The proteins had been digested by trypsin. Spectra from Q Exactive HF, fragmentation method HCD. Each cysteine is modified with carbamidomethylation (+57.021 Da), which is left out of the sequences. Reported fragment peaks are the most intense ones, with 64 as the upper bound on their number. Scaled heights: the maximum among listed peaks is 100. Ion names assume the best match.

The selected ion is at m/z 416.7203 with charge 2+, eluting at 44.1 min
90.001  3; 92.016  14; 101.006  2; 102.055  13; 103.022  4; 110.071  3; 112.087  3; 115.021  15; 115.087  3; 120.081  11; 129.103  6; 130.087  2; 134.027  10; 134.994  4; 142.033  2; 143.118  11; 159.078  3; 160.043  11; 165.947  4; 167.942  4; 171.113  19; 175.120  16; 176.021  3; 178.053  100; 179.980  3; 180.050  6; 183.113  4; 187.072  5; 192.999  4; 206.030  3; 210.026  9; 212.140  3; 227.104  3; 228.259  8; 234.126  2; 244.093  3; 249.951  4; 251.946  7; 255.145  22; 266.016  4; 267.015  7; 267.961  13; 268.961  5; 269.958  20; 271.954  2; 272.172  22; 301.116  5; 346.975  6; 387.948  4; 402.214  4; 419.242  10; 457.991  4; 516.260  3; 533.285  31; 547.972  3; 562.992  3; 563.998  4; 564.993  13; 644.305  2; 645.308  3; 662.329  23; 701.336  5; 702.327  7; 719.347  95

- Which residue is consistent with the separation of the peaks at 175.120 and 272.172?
  Measured gap 97.052 versus residue mass 97.053: a match to proline (P).

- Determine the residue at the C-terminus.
  Arginine, written R.

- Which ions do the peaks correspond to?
  719.347 -> y(6) | 533.285 -> y(4) | 662.329 -> y(5) | 255.145 -> y(2)-NH3 | 272.172 -> y(2) | 171.113 -> b(2) | 175.120 -> y(1) | 102.055 -> imm E | 143.118 -> a(2) | 120.081 -> imm F | 419.242 -> y(3) | 702.327 -> y(6)-NH3 | 701.336 -> y(6)-H2O | 301.116 -> internal-GEN | 187.072 -> internal-GE | 402.214 -> y(3)-NH3 | 244.093 -> internal-EN | 645.308 -> y(5)-NH3 | 112.087 -> imm R-NH3 | 516.260 -> y(4)-NH3 | 159.078 -> internal-GE-CO

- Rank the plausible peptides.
  LGENFPR
Match confidence: near certain

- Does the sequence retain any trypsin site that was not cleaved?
  No site was missed.

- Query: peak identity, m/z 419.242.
  m/z 419.242 is labelled y(3), which refers to the last 3 residues (FPR), charge 1+.

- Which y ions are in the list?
  y1, y2, y3, y4, y5 and y6.

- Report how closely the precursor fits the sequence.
  The theoretical value, m/z 416.7192, yields a relative error of +2.6 ppm.